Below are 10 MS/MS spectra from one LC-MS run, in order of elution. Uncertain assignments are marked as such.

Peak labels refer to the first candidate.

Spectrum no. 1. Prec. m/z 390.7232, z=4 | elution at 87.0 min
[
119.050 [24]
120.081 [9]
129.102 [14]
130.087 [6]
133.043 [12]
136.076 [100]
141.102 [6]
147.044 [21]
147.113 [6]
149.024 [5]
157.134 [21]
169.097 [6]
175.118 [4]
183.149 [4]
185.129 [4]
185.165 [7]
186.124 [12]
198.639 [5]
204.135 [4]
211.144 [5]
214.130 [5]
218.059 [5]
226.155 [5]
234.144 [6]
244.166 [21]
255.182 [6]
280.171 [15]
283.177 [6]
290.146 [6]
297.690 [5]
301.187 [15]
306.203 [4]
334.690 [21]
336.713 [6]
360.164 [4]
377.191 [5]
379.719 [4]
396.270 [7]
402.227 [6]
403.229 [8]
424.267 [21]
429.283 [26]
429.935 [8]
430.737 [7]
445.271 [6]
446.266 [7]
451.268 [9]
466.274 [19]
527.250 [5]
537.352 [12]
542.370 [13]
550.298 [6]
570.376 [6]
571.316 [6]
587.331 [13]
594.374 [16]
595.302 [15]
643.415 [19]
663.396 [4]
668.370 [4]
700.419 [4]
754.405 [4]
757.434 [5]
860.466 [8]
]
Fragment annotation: y1 = 147.113, y2 = 244.166, y3 = 429.283, y4 = 542.370, y5 = 643.415, y6(2+) = 402.227, y7 = 860.466, y7(2+) = 430.737, y12(3+) = 466.274, b3 = 377.191, b5 = 587.331, b6 = 700.419, b7 = 757.434, y1-18 = 129.102, y1-17 = 130.087, y2-18 = 226.155, b3-17 = 360.164, internal GRPL = 424.267, imm. C(cam) = 133.043, imm. Y = 136.076
Interpretation: YGRPLLGC(+57.02)TIK(+57.02)PK
Match confidence: 70%
Could also be: n/a

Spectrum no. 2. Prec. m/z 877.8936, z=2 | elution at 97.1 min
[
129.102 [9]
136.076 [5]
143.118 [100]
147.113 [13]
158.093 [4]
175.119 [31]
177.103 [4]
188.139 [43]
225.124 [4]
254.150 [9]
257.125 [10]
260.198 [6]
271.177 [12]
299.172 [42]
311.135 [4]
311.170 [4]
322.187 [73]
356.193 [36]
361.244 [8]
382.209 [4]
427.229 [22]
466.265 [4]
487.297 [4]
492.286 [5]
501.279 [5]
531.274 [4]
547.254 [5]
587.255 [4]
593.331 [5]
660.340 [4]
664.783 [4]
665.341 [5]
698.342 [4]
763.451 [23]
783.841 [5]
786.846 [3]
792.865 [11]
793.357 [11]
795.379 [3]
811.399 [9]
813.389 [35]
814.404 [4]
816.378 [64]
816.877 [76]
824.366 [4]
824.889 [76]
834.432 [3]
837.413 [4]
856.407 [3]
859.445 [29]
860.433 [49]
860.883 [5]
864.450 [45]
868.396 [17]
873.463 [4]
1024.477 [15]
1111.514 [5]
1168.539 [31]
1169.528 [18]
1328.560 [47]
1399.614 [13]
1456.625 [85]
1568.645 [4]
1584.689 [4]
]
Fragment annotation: y1 = 147.113, y2 = 260.198, y3 = 361.244, y4 = 492.286, y5 = 593.331, y8 = 864.450, y9 = 1024.477, y10 = 1111.514, y11 = 1168.539, y12 = 1328.560, y12(2+) = 664.783, y13 = 1399.614, y14 = 1456.625, y15 = 1584.689, b2 = 299.172, b3 = 356.193, b4 = 427.229, b5 = 587.255, y1-18 = 129.102, y10-18(2+) = 547.254, y15-18(2+) = 783.841, a1 = 143.118, a2 = 271.177, internal QGA = 257.125
Interpretation: (+57.02)-LQGAC(+57.02)GSC(+57.02)PSSTMTLK
Match confidence: 90%
Could also be: n/a

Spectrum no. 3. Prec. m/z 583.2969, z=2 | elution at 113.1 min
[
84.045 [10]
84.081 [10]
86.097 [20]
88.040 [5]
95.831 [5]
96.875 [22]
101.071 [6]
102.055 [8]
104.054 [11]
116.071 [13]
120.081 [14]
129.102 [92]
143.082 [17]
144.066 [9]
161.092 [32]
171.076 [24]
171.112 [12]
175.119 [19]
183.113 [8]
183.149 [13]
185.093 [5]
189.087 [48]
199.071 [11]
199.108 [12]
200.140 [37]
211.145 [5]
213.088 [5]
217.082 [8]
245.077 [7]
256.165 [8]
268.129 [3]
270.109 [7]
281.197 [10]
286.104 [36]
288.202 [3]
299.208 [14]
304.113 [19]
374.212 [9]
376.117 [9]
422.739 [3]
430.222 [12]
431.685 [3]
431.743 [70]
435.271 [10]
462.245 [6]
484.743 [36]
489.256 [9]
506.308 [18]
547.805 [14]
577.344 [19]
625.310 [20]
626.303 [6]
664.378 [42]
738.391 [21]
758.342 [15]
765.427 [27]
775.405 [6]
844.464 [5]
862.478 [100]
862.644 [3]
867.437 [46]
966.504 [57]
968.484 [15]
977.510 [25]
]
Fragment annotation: y1 = 175.119, y2 = 288.202, y3 = 435.271, y4 = 506.308, y5 = 577.344, y6 = 664.378, y7 = 765.427, y8 = 862.478, y8(2+) = 431.743, y9 = 977.510, y9(2+) = 489.256, b2 = 189.087, b3 = 304.113, y7-18(2+) = 374.212, y8-18 = 844.464, y8-18(2+) = 422.739, b2-18 = 171.076, b3-18 = 286.104, a2 = 161.092, internal AA = 143.082, internal PT-28 = 171.112, internal DP-28 = 185.093, internal PT = 199.108, internal DP = 213.088, imm. L/I = 86.097, imm. D = 88.040, imm. F = 120.081
Interpretation: TSDPTSAAFLR
Match confidence: 99%
Could also be: n/a

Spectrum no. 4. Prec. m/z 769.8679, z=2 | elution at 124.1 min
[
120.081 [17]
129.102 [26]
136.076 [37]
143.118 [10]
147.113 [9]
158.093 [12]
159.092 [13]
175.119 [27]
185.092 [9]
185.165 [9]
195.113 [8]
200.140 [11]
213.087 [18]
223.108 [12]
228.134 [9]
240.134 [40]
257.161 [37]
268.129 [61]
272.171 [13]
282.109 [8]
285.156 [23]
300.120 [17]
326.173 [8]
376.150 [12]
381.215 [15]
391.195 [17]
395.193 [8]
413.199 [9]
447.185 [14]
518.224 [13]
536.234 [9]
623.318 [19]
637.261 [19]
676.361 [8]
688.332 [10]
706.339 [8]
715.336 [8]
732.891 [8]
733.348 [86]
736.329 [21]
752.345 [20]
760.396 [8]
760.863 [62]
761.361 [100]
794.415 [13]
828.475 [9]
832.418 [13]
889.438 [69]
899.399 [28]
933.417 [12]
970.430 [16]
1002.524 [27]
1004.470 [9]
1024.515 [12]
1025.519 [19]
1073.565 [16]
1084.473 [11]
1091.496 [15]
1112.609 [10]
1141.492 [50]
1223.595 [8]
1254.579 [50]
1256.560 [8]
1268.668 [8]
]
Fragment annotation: nothing assigned
Interpretation: no peptide assigned

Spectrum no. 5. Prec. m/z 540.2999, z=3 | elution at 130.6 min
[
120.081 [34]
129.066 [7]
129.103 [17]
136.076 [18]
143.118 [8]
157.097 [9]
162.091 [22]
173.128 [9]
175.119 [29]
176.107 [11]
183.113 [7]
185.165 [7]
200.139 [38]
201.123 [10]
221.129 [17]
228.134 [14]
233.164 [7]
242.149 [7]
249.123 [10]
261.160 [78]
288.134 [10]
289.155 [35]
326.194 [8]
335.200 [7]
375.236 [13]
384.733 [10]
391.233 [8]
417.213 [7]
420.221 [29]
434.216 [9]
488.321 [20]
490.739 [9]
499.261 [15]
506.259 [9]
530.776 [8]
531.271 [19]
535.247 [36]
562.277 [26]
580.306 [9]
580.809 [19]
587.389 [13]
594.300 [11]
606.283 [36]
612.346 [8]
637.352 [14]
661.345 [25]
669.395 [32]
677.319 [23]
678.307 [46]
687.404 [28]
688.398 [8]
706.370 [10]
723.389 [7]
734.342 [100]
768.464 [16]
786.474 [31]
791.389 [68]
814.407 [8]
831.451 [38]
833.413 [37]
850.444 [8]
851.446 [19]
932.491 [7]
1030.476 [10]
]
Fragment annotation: nothing assigned
Interpretation: unknown

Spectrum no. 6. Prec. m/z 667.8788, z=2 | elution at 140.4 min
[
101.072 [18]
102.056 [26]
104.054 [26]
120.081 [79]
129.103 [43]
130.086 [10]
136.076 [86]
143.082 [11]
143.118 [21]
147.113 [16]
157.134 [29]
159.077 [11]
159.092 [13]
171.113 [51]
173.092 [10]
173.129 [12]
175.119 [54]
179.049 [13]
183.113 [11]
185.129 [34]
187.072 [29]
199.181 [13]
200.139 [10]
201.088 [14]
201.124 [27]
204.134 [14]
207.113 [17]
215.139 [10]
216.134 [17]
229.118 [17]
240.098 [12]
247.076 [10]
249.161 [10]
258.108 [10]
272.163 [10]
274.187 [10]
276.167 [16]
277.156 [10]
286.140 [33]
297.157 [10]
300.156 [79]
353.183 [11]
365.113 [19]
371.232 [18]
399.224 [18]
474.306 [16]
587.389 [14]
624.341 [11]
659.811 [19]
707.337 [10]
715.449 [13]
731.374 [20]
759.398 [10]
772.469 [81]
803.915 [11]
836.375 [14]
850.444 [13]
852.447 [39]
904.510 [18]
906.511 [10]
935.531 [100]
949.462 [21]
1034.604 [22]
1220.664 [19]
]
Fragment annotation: y1 = 175.119, y2 = 274.187, y4 = 474.306, y5 = 587.389, y6 = 715.449, y7 = 772.469, y8 = 935.531, y9 = 1034.604, y11 = 1220.664, b2 = 171.113, b3 = 300.156, b4 = 399.224, a2 = 143.118, a3 = 272.163, a4 = 371.232, internal GE-28 = 159.077, internal TV-28 = 173.129, internal TV-18 = 183.113, internal GE = 187.072, internal TV = 201.124, internal LT = 215.139, internal EV = 229.118, internal GEV = 286.140, imm. Q = 101.072, imm. E = 102.056, imm. Y = 136.076
Interpretation: IGEVYGQLTVVR via the M+1 peak
Match confidence: 99%
Could also be: n/a

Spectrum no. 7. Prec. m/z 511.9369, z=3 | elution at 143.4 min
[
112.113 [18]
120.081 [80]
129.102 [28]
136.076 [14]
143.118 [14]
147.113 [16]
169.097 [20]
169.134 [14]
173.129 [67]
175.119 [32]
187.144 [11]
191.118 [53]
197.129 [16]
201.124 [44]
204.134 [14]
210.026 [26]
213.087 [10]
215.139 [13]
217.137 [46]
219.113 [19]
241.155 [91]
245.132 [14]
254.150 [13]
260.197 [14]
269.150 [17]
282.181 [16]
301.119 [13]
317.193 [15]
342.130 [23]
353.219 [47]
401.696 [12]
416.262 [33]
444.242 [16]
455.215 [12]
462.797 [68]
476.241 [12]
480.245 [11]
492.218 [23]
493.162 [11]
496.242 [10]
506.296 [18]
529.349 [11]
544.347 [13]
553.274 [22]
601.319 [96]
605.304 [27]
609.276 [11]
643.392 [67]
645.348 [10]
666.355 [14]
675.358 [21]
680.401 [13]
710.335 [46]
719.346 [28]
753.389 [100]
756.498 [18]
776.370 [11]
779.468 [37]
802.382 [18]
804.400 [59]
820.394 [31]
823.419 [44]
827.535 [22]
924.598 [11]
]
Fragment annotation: y1 = 147.113, y2 = 260.197, y5 = 601.319, b3 = 492.218, b4 = 605.304, b5 = 719.346, b6 = 820.394, y1-18 = 129.102, b6-18 = 802.382, b6-18(2+) = 401.696, imm. Y = 136.076
Interpretation: (+57.02)-RYDLNTLPDELK
Match confidence: 55%
Could also be: RYD(+57.02)LNTLPDELK, 15%

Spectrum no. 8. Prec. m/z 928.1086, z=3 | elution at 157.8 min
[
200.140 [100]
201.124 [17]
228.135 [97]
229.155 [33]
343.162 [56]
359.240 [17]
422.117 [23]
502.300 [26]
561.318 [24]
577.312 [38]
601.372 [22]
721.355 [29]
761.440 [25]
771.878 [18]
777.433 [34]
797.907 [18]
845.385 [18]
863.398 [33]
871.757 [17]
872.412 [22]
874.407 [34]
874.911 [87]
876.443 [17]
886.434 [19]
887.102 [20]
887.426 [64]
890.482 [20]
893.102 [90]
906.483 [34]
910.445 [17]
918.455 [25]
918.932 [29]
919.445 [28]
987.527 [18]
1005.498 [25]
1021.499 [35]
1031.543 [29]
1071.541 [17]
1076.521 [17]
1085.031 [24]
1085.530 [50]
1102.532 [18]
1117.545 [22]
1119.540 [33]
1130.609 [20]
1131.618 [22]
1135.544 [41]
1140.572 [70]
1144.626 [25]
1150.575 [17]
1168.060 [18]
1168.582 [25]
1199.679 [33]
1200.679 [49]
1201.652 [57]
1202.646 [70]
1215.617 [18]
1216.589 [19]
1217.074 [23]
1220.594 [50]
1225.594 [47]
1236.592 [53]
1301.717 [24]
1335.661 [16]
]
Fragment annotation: y3 = 359.240, y5 = 577.312, y7 = 777.433, y8 = 906.483, y9 = 1021.499, y10 = 1135.544, y11 = 1236.592, y12 = 1335.661, y21(2+) = 1220.594, b2 = 228.135, b3 = 343.162, y10-64 = 1071.541, y10-18 = 1117.545, y19-18(2+) = 1102.532, b15-18(2+) = 872.412, a2 = 200.140
Interpretation: NLDMSMVDK(+57.02)VEQVTNDESIAM(+15.99)ALR
Match confidence: 20%
Could also be: NLDMSM(+57.02)VDKVEQVTNDESIAM(+15.99)ALR, 10%

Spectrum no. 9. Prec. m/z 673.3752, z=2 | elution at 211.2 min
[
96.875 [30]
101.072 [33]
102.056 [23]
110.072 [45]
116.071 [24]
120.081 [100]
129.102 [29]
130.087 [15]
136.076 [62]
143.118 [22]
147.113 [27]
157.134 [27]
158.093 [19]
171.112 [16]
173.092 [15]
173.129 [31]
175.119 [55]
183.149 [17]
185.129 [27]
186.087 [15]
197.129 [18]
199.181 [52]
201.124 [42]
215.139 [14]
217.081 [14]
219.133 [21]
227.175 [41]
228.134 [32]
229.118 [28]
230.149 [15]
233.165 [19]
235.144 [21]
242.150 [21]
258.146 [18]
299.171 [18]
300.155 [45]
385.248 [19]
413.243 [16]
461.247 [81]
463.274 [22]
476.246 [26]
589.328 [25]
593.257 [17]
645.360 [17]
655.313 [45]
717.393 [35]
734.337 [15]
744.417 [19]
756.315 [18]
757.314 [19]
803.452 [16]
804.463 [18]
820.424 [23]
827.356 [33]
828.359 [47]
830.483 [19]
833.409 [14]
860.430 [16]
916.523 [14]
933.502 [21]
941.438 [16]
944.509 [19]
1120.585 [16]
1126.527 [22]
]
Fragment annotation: y1 = 116.071, y4 = 463.274, y7 = 820.424, y8 = 933.502, b2 = 229.118, b3 = 300.155, b4 = 413.243, a2 = 201.124, a4 = 385.248, imm. E = 102.056, imm. H = 110.072
Interpretation: IN(+0.98)ALLELDPLHP
Match confidence: 60%
Could also be: n/a

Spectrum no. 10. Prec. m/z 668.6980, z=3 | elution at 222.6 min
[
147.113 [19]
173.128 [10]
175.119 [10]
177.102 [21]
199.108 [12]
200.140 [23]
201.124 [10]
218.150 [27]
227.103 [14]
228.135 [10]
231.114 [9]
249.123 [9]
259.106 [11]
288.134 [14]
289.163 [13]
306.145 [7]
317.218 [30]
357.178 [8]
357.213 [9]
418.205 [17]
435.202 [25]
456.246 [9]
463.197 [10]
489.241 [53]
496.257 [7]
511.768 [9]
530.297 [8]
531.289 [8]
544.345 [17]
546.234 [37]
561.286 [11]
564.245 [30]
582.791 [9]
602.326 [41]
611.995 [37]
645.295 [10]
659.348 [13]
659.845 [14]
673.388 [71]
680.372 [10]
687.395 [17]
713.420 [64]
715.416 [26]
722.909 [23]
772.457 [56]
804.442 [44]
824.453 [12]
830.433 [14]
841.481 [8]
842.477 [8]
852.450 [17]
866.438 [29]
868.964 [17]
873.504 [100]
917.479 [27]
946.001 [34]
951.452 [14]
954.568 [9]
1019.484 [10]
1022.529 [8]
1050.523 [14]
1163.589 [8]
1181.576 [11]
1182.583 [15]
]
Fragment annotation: nothing assigned
Interpretation: no reliable match

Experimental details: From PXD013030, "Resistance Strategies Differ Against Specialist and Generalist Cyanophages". Conditions of this sample: organism: Synechococcus; treatment: cyanophage infection. Digestion of the proteins employed trypsin. Spectra from Q Exactive, fragmentation method HCD.